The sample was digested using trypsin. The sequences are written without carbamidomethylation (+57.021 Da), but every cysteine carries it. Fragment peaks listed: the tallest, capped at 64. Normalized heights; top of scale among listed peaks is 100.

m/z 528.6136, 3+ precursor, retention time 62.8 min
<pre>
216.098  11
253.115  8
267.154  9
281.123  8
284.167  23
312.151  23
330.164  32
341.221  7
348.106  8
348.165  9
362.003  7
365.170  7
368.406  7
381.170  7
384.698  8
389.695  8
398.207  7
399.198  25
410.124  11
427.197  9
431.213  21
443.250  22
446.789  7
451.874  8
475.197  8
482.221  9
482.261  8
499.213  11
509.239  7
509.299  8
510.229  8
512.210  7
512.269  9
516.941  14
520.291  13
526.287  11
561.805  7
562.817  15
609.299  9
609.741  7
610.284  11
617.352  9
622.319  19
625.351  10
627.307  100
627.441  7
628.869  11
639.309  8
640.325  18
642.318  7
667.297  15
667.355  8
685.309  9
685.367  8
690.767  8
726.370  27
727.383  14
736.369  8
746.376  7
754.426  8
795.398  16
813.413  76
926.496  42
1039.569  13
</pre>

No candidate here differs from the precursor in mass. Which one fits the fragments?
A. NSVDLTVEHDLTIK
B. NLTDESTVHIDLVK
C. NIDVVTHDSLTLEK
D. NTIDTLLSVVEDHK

D.

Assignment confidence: confident, 99%
Fragment matches: 216.098 = b2, 284.167 = y2, 312.151 = b3-17, 330.164 = TID internal, 398.207 = y7-18^2+, 399.198 = y3, 431.213 = TIDT internal, 443.250 = IDTL internal, 510.229 = y4-18, 520.291 = y9^2+, 561.805 = y10-18^2+, 609.299 = y5-18, 610.284 = y5-17, 627.307 = y5, 640.325 = b6-18, 726.370 = y6, 795.398 = y7-18, 813.413 = y7, 926.496 = y8, 1039.569 = y9